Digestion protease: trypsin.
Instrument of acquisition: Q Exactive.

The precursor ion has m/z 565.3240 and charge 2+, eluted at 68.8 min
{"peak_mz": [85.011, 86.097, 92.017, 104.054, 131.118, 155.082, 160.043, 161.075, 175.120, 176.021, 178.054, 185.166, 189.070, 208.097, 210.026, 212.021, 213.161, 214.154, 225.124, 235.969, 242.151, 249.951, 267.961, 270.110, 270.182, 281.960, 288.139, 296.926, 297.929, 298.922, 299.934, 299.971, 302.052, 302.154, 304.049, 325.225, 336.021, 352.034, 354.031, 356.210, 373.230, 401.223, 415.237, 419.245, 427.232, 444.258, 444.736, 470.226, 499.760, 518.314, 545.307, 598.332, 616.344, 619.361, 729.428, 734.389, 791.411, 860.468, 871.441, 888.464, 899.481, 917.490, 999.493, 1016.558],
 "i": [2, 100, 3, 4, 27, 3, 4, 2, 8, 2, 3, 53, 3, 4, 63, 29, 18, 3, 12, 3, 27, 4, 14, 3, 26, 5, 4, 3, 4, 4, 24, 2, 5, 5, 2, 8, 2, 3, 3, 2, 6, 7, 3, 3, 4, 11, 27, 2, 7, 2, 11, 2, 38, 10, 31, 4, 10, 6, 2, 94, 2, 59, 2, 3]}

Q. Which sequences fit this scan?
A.
#1 LVGMIATPATR | confident

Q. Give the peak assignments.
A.
- Imm-L/I, 86.097
- y9, 917.490
- a2, 185.166
- y6, 616.344
- y7, 729.428
- b3, 270.182
- b2, 213.161
- y4, 444.258
- y5, 545.307
- y1, 175.120
- b4, 401.223
- a4, 373.230
- y8, 860.468
- int GMI, 302.154
- Imm-M, 104.054
- int VGM, 288.139
- y4-NH3, 427.232
- int GM, 189.070
- y10, 1016.558
- y7-H2O 2+, 356.210
- int GM-CO, 161.075
- y6-H2O, 598.332
- y9-H2O, 899.481
Apparently also in the isolation window: IQPGDTVLMR (2+), giving b2 242.151, y3 419.245, y4 518.314, y5 619.361, y6 734.389, y7 791.411, y8 888.464